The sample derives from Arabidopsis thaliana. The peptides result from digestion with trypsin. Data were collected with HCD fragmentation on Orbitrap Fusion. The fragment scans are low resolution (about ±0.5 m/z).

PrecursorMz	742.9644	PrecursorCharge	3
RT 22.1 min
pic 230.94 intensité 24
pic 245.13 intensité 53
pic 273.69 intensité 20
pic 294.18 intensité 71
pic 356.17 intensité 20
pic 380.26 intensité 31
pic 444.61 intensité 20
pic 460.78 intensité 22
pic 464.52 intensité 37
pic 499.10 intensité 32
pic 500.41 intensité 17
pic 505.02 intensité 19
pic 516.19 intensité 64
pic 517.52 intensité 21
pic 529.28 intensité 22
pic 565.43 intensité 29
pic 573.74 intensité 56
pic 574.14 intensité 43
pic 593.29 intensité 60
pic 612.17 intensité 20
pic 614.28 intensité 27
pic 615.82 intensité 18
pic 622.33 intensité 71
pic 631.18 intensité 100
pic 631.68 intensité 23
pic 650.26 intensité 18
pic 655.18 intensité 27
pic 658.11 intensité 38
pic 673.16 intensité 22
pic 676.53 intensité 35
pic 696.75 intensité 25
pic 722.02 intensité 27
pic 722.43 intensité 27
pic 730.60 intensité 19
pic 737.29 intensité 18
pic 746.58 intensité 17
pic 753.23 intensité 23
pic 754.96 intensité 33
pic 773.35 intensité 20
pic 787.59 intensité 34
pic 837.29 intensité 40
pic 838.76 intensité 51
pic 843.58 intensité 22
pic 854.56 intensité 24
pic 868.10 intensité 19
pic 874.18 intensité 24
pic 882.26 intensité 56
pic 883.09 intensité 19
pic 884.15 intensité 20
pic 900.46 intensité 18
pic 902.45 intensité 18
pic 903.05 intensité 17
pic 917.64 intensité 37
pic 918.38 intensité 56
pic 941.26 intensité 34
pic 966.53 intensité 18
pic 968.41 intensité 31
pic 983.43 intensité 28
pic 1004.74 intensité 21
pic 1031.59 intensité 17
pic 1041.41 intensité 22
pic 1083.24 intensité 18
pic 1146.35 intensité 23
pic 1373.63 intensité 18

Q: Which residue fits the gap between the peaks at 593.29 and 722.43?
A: The spacing comes out at 129.14. That corresponds to glutamate (E), residue mass 129.04.

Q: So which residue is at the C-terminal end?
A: It is lysine (K).

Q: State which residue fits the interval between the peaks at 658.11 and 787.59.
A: Gap of 129.48 observed, consistent with residue mass 129.04 for glutamate (E).

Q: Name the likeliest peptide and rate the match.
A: RKEEDEEDDDEDEEAVM(ox)K (0.99)

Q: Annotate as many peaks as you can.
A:
* 294.18 = y2 +M(ox)K
* 593.29 = y5 +EAV
* 722.43 = y6 +E
* 837.29 = y7 +D
* 966.53 = y8 +E
* 658.11 = b5
* 787.59 = b6 +E
* 1031.59 = b8 +ED
* 516.19 = b8^2
* 1146.35 = b9 +D
* 573.74 = b9^2
* 631.18 = b10^2 +D
* 753.23 = b12^2 +ED
* 882.26 = b14^2 +EE
* 917.64 = b15^2 +A
* 622.33 = b10-H2O^2
* 464.52 = b11^3 or y4
* 737.29 = precursor-H2O^3

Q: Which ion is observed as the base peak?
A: m/z 631.18 is due to b10^2, that is, the first 10 residues (RKEEDEEDDD), charge 2+.

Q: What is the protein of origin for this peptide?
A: PP2A regulatory subunit TAP46 (TAP46, Q8LDQ4), residues 364 to 381 (shared; other genes: 2).

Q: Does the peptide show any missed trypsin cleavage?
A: 2 altogether: after R1 and K2.